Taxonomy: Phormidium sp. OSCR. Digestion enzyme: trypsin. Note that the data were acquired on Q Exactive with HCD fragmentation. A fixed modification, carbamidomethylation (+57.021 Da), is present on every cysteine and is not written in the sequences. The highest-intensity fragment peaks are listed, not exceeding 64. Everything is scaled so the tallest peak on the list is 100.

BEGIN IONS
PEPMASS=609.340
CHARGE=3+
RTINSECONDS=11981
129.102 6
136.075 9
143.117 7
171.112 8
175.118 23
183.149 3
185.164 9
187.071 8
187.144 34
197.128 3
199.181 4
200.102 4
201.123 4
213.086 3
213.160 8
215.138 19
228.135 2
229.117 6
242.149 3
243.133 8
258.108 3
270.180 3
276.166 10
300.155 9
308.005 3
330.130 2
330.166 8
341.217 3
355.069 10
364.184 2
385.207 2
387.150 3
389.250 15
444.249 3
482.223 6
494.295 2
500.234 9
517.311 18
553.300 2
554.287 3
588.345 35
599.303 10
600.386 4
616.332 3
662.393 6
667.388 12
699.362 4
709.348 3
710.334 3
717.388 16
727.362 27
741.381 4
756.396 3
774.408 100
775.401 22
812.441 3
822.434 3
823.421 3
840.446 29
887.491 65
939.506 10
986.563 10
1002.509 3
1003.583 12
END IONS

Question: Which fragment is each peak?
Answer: 175.118 y1+ +R, 276.166 y2+ +T, 389.250 y3+ +L, 517.311 y4+ +Q, 588.345 y5+ +A, 717.388 y6+ +E, 774.408 y7+ +G, 887.491 y8+ +L, 444.249 y8++, 986.563 y9+ +V, 171.112 b2+ +LG, 270.180 b3+ +V, 741.381 b7+, 840.446 b8+ +V, 939.506 b9+ +V, 756.396 y7-H2O+, 822.434 b8-H2O+, 823.421 b8-NH3+, 143.117 a2+, 185.164 int VL-CO, 187.071 int GE, 187.144 int LT-CO, 197.128 int LT-H2O, 200.102 int AQ, 201.123 int VE-CO, 213.160 int VL, 215.138 int LT, 228.135 int VQ, 229.117 int VE, 242.149 int QL, 258.108 int GEA, 300.155 int LGE

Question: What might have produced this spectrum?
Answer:
1) LGVEDVQVVLGEAQLTR (confident, 99%)

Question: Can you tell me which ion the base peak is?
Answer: m/z 774.408 = y7+; the last 7 residues (GEAQLTR), charge 1+.

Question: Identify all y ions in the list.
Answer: y1, y2, y3, y4, y5, y6, y7, y8 and y9.

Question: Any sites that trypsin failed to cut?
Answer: None.